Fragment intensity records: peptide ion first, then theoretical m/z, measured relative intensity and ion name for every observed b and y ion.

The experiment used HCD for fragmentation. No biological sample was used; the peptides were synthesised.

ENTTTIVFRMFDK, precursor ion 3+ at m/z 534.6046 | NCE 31
147.113 (rel. 26) <y1>,
244.093 (rel. 11) <b2>,
262.140 (rel. 11) <y2>,
348.679 (rel. 2) <y5++>,
409.208 (rel. 5) <y3>,
422.213 (rel. 14) <y6++>,
471.747 (rel. 54) <y7++>,
528.289 (rel. 59) <y8++>,
540.249 (rel. 2) <y4>,
578.813 (rel. 100) <y9++>,
629.337 (rel. 56) <y10++>,
679.860 (rel. 48) <y11++>,
696.350 (rel. 5) <y5>,
736.882 (rel. 6) <y12++>,
843.418 (rel. 30) <y6>,
942.487 (rel. 40) <y7>,
1055.571 (rel. 8) <y8>,
1156.618 (rel. 5) <y9>,
1257.666 (rel. 1) <y10>

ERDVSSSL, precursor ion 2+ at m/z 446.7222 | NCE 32
132.102 (rel. 100) <y1>,
219.134 (rel. 67) <y2>,
286.151 (rel. 8) <b2>,
294.143 (rel. 3) <b5++>,
306.166 (rel. 3) <y3>,
401.178 (rel. 38) <b3>,
500.246 (rel. 32) <b4>,
587.278 (rel. 53) <b5>,
674.310 (rel. 53) <b6>,
761.342 (rel. 61) <b7>

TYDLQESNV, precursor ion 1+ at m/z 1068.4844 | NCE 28
232.129 (rel. 5) <y2>,
265.118 (rel. 16) <b2>,
319.161 (rel. 5) <y3>,
380.145 (rel. 100) <b3>,
448.204 (rel. 5) <y4>,
493.229 (rel. 33) <b4>,
576.262 (rel. 18) <y5>,
621.288 (rel. 31) <b5>,
689.346 (rel. 4) <y6>,
750.330 (rel. 40) <b6>,
837.362 (rel. 11) <b7>,
951.405 (rel. 5) <b8>

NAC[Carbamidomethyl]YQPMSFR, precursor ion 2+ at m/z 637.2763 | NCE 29
175.119 (rel. 5) <y1>,
186.087 (rel. 8) <b2>,
319.160 (rel. 1) <y5++>,
322.187 (rel. 2) <y2>,
346.118 (rel. 22) <b3>,
409.219 (rel. 5) <y3>,
509.181 (rel. 2) <b4>,
637.313 (rel. 100) <y5>,
765.371 (rel. 20) <y6>,
928.435 (rel. 30) <y7>,
1088.465 (rel. 21) <y8>,
1159.502 (rel. 2) <y9>

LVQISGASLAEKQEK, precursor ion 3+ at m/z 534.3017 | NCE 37
147.113 (rel. 19) <y1>,
213.160 (rel. 46) <b2>,
276.155 (rel. 11) <y2>,
341.218 (rel. 30) <b3>,
366.698 (rel. 11) <y6++>,
404.214 (rel. 19) <y3>,
423.240 (rel. 9) <y7++>,
466.756 (rel. 27) <y8++>,
502.275 (rel. 12) <y9++>,
530.785 (rel. 34) <y10++>,
532.309 (rel. 48) <y4>,
574.301 (rel. 65) <y11++>,
630.843 (rel. 22) <y12++>,
661.352 (rel. 45) <y5>,
732.389 (rel. 100) <y6>,
744.407 (rel. 4) <y14++>,
845.473 (rel. 34) <y7>,
932.505 (rel. 55) <y8>,
1003.542 (rel. 15) <y9>,
1060.563 (rel. 25) <y10>,
1147.595 (rel. 73) <y11>,
1260.679 (rel. 6) <y12>

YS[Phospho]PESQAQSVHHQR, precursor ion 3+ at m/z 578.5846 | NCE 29
175.119 (rel. 8) <y1>,
289.151 (rel. 9) <y4++>,
303.178 (rel. 12) <y2>,
331.069 (rel. 22) <b2>,
382.202 (rel. 4) <y6++>,
440.236 (rel. 28) <y3>,
446.231 (rel. 5) <y7++>,
481.749 (rel. 15) <y8++>,
577.295 (rel. 30) <y4>,
589.295 (rel. 71) <y10++>,
653.816 (rel. 41) <y11++>,
676.364 (rel. 9) <y5>,
702.342 (rel. 100) <y12++>,
763.396 (rel. 21) <y6>,
785.842 (rel. 4) <y13++>,
891.454 (rel. 9) <y7>,
962.492 (rel. 11) <y8>,
1090.550 (rel. 2) <y9>,
1177.582 (rel. 6) <y10>

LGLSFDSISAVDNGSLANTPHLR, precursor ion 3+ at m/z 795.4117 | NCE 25
171.113 (rel. 16) <b2>,
175.119 (rel. 12) <y1>,
261.661 (rel. 4) <y4++>,
284.197 (rel. 21) <b3>,
288.203 (rel. 6) <y2>,
369.206 (rel. 3) <y6++>,
371.229 (rel. 20) <b4>,
404.725 (rel. 8) <y7++>,
425.262 (rel. 3) <y3>,
461.267 (rel. 6) <y8++>,
504.783 (rel. 5) <y9++>,
518.297 (rel. 6) <b5>,
522.315 (rel. 54) <y4>,
533.294 (rel. 7) <y10++>,
590.315 (rel. 13) <y11++>,
623.362 (rel. 18) <y5>,
633.324 (rel. 15) <b6>,
647.829 (rel. 16) <y12++>,
697.363 (rel. 23) <y13++>,
720.356 (rel. 8) <b7>,
732.881 (rel. 20) <y14++>,
737.405 (rel. 43) <y6>,
776.397 (rel. 83) <y15++>,
808.442 (rel. 59) <y7>,
832.939 (rel. 27) <y16++>,
833.440 (rel. 37) <b8>,
876.455 (rel. 44) <y17++>,
920.472 (rel. 5) <b9>,
921.526 (rel. 21) <y8>,
933.969 (rel. 76) <y18++>,
991.509 (rel. 4) <b10>,
1007.503 (rel. 74) <y19++>,
1051.019 (rel. 100) <y20++>,
1065.580 (rel. 17) <y10>,
1090.578 (rel. 7) <b11>,
1107.561 (rel. 9) <y21++>,
1136.072 (rel. 25) <y22++>,
1179.623 (rel. 9) <y11>,
1205.605 (rel. 5) <b12>,
1294.650 (rel. 16) <y12>,
1319.648 (rel. 2) <b13>,
1393.718 (rel. 8) <y13>,
1463.701 (rel. 4) <b15>,
1551.787 (rel. 6) <y15>

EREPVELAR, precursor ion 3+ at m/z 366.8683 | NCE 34
175.119 (rel. 54) <y1>,
180.124 (rel. 2) <y3++>,
208.100 (rel. 4) <b3++>,
246.156 (rel. 42) <y2>,
256.627 (rel. 2) <b4++>,
286.151 (rel. 24) <b2>,
359.240 (rel. 59) <y3>,
415.194 (rel. 80) <b3>,
488.283 (rel. 100) <y4>,
512.246 (rel. 62) <b4>,
587.351 (rel. 5) <y5>,
611.315 (rel. 17) <b5>,
740.357 (rel. 6) <b6>

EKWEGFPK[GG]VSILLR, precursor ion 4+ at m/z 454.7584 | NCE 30
175.119 (rel. 15) <y1>,
201.147 (rel. 4) <y3++>,
257.689 (rel. 2) <y4++>,
258.145 (rel. 3) <b2>,
288.203 (rel. 31) <y2>,
401.287 (rel. 55) <y3>,
444.224 (rel. 4) <b3>,
471.808 (rel. 3) <y7++>,
514.371 (rel. 16) <y4>,
520.335 (rel. 100) <y8++>,
573.267 (rel. 3) <b4>,
601.403 (rel. 33) <y5>,
630.288 (rel. 8) <b5>,
700.472 (rel. 15) <y6>,
777.357 (rel. 9) <b6>,
942.609 (rel. 6) <y7>

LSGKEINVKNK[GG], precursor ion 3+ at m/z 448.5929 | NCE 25
201.123 (rel. 9) <b2>,
261.156 (rel. 5) <y1>,
371.708 (rel. 2) <b7++>,
375.199 (rel. 3) <y2>,
503.294 (rel. 8) <y3>,
542.311 (rel. 3) <b10++>,
543.817 (rel. 26) <y8++>,
572.328 (rel. 22) <y9++>,
602.362 (rel. 5) <y4>,
615.844 (rel. 100) <y10++>,
628.366 (rel. 3) <b6>,
716.405 (rel. 5) <y5>,
742.409 (rel. 5) <b7>,
829.489 (rel. 2) <y6>,
841.478 (rel. 5) <b8>,
958.532 (rel. 3) <y7>

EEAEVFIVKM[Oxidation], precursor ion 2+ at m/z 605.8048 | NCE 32
166.053 (rel. 24) <y1>,
259.092 (rel. 35) <b2>,
294.148 (rel. 100) <y2>,
330.130 (rel. 16) <b3>,
393.217 (rel. 64) <y3>,
459.172 (rel. 11) <b4>,
506.301 (rel. 34) <y4>,
558.241 (rel. 5) <b5>,
653.369 (rel. 69) <y5>,
752.438 (rel. 35) <y6>,
881.480 (rel. 9) <y7>,
952.517 (rel. 23) <y8>

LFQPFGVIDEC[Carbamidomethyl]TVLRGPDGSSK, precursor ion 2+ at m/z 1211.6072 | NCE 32
261.160 (rel. 19) <b2>,
378.198 (rel. 13) <y4>,
389.218 (rel. 12) <b3>,
590.278 (rel. 6) <y6>,
647.299 (rel. 8) <y7>,
690.361 (rel. 6) <b6>,
703.341 (rel. 7) <y13++>,
803.401 (rel. 13) <y8>,
817.396 (rel. 9) <y15++>,
895.441 (rel. 16) <y17++>,
916.485 (rel. 12) <y9>,
968.975 (rel. 8) <y18++>,
1017.502 (rel. 100) <y19++>,
1146.583 (rel. 5) <b10>,
1276.631 (rel. 15) <y12>,
1405.674 (rel. 25) <y13>,
1520.701 (rel. 30) <y14>,
1633.785 (rel. 33) <y15>,
1789.875 (rel. 15) <y17>

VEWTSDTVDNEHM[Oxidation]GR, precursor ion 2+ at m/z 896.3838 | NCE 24
516.235 (rel. 22) <y4>,
689.289 (rel. 22) <y12++>,
759.320 (rel. 22) <y6>,
782.328 (rel. 100) <y13++>,
846.850 (rel. 22) <y14++>,
874.347 (rel. 33) <y7>,
973.416 (rel. 11) <y8>,
1074.463 (rel. 22) <y9>,
1189.490 (rel. 22) <y10>,
1276.522 (rel. 33) <y11>,
1377.570 (rel. 22) <y12>